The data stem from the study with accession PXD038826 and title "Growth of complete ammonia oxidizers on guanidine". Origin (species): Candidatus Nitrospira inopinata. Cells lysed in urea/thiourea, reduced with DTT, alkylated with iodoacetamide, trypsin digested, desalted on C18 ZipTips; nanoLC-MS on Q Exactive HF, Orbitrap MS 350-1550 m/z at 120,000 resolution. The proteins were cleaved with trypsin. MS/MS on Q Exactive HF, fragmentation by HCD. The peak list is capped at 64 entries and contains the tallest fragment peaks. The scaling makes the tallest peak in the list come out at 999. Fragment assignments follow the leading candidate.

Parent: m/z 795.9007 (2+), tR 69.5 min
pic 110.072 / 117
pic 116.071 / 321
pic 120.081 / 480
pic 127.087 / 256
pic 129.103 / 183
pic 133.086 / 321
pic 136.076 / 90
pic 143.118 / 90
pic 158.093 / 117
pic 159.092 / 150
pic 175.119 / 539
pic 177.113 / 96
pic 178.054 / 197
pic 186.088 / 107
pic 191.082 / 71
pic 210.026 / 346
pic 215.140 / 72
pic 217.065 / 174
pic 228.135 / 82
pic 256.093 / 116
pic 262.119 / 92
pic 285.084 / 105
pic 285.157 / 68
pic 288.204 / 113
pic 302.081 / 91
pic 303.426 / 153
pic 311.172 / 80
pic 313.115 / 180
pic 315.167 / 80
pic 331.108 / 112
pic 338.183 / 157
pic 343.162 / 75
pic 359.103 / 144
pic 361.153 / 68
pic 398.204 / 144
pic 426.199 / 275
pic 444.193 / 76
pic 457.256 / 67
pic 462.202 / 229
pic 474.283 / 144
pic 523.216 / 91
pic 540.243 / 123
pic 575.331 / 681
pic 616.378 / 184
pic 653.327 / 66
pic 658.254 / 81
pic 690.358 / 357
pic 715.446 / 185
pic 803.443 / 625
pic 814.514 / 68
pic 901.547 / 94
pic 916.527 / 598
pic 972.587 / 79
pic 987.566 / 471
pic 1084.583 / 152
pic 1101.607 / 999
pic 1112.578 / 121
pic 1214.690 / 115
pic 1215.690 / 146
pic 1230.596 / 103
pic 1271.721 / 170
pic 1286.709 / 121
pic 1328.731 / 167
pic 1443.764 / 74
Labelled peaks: 175.119 (y1), 288.204 (y2), 474.283 (y3), 575.331 (y4), 690.358 (y5), 803.443 (y6), 916.527 (y7), 987.566 (y8), 1101.607 (y9), 1214.690 (y10), 1271.721 (y11), 1328.731 (y12), 1443.764 (y13), 158.093 (y1-NH3), 457.256 (y3-NH3), 1084.583 (y9-NH3), 256.093 (b3-CH4SO), 302.081 (b3-H2O), 313.115 (b4-CH4SO), 359.103 (b4-H2O), 426.199 (b5-CH4SO), 540.243 (b6-CH4SO), 658.254 (b7-NH3), 186.088 (int(NA)), 228.135 (int(IN)), 285.157 (int(GIN)), 343.162 (int(N[Deamidated]GGI)), 159.092 (W immonium), 1215.690 (y10 13C)
Leading candidate: M[Oxidation]N[Deamidated]GGINALLDTWIR [99%]
PTMs: oxidation on M1 and deamidation on N2 | Chemical formula: C69H111N19O22S | Precursor error: -0.2 ppm | Explained intensity: 57% | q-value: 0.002 | Source protein: Nitrite oxidoreductase, alpha subunit (nxrA, A0A0S4KRS1) | Location: 242-255 | Organism: Candidatus Nitrospira | Neutral mass: 1589.787 Da | Order taken from the database: none